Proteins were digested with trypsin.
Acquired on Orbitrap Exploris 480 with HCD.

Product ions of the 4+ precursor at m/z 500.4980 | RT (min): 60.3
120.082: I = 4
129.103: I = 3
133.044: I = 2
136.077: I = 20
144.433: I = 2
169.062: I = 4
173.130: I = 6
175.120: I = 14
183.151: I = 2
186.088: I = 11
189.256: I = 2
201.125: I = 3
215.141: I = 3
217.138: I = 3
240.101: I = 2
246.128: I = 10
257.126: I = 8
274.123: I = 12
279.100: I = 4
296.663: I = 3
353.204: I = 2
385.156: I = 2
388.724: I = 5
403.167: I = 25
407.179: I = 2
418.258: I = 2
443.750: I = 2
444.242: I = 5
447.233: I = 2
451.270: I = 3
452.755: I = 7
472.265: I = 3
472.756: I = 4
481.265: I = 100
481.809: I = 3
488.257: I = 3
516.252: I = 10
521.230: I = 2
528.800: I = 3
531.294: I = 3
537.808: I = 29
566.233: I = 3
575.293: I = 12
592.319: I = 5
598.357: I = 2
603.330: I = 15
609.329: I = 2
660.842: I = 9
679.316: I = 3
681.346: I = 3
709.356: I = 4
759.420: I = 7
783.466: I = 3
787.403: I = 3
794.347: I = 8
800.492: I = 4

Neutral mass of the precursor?
First m/z − 1.00728, then × 4: 1997.963 Da.

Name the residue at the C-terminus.
Arginine, i.e. R.

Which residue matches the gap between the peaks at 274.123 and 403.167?
A residue mass of 129.043, that of glutamate (E), matches the observed gap of 129.044.

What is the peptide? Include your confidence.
{"C(cam)LEIYDMIGQAISSSRR": 0.99}

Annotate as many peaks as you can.
175.12 [y1], 418.26 [y3], 592.32 [y5], 296.66 [y5++], 353.20 [y6++], 388.72 [y7++], 452.76 [y8++], 481.27 [y9++], 537.81 [y10++], 603.33 [y11++], 660.84 [y12++], 274.12 [b2], 403.17 [b3], 516.25 [b4], 679.32 [b5], 794.35 [b6], 488.26 [y4-NH3], 575.29 [y5-NH3], 759.42 [y7-NH3], 443.75 [y8-H2O++], 444.24 [y8-NH3++], 472.27 [y9-H2O++], 472.76 [y9-NH3++], 528.80 [y10-H2O++], 385.16 [b3-H2O], 133.04 [a1], 246.13 [a2], 173.13 [internal IS-CO], 186.09 [internal GQ], 201.13 [internal IS], 257.13 [internal GQA], 279.10 [internal YD], 521.23 [internal EIYD], 136.08 [Y immonium]

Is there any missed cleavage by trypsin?
Total missed: 1 (after R16).